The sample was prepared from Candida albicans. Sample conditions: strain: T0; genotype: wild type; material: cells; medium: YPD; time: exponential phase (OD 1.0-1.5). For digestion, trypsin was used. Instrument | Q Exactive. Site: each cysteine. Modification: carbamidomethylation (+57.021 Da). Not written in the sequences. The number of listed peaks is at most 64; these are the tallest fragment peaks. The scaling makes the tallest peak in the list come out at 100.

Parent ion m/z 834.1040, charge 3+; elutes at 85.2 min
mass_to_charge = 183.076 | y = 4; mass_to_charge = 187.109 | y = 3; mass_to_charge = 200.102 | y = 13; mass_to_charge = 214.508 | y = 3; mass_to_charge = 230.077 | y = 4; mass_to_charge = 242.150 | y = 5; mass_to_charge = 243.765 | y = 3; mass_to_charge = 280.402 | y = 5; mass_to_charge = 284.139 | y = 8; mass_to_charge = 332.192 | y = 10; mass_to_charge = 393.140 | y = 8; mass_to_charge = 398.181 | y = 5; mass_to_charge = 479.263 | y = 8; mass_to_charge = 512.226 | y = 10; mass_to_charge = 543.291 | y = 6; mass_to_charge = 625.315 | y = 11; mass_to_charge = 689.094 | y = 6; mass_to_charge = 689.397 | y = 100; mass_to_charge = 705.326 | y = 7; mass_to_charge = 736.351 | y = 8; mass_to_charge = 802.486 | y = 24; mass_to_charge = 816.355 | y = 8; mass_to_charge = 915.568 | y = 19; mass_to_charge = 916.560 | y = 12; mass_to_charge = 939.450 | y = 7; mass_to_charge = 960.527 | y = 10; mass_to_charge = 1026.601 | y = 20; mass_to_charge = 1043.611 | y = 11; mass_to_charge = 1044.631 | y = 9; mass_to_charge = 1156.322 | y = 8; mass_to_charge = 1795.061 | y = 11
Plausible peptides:
- AQYNDIQPWNNLQLLPLFNAK (prob. 90%)
Formula: C116H174N30O32; Theoretical neutral mass: 2499.2910 Da; Precursor error: -0.3 ppm; Bonds covered: 8 of 20; Order not shown by the fragments: A1-Q2, Y3-I6, Q7-L12, P16-L17, N19-K21
Explained peaks:
332.19,y3 +NAK
479.26,y4 +F
689.40,y6 +PL
802.49,y7 +L
915.57,y8 +L
1043.61,y9 +Q
200.10,b2 +AQ
705.33,b6
1026.60,y9-NH3
183.08,b2-NH3
816.36,b7-NH3
230.08,int(ND)
242.15,int(IQ)
284.14,int(PW)
393.14,int(YND)
398.18,int(PWN)
512.23,int(PWNN)
543.29,int(PLFNA)